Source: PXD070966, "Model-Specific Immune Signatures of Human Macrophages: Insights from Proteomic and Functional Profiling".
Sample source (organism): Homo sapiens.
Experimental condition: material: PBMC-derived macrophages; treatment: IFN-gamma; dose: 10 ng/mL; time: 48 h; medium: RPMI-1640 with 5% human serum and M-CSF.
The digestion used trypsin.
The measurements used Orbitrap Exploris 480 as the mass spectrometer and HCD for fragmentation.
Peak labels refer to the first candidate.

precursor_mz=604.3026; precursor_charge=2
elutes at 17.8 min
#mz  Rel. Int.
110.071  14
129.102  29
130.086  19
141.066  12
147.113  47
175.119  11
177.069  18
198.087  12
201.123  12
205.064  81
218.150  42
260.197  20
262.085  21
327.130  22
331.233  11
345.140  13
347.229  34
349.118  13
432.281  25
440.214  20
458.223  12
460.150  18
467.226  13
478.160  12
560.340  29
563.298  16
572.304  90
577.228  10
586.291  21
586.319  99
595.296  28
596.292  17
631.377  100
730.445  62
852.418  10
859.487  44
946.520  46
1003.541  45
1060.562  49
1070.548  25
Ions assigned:
| m/z | ion |
|---|---|
| 147.11 | y1 |
| 218.15 | y2 |
| 331.23 | y3 |
| 432.28 | y4 |
| 560.34 | y5 |
| 631.38 | y6 |
| 730.45 | y7 |
| 859.49 | y8 |
| 946.52 | y9 |
| 1003.54 | y10 |
| 1060.56 | y11 |
| 205.06 | b2 |
| 262.09 | b3 |
| 349.12 | b4 |
| 478.16 | b5 |
| 577.23 | b6 |
| 129.10 | y1-H2O |
| 130.09 | y1-NH3 |
| 201.12 | y2-NH3 |
| 141.07 | b2-CH4SO |
| 198.09 | b3-CH4SO |
| 460.15 | b5-H2O |
| 177.07 | a2 |
| 572.30 | prec-CH4SO(2+) |
| 595.30 | prec-H2O(2+) |
Interpretation: M(+15.99)GGSEVAQTLAK - confident
Formula: C49H86N14O19S | Error: -0.7 ppm | Explained intensity: 72% | Bonds covered: 11 of 11 | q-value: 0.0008 | Species: Homo sapiens | Measured neutral mass: 1206.591 Da | Termini: one end was not made by the enzyme | Residues the ladder does not order: none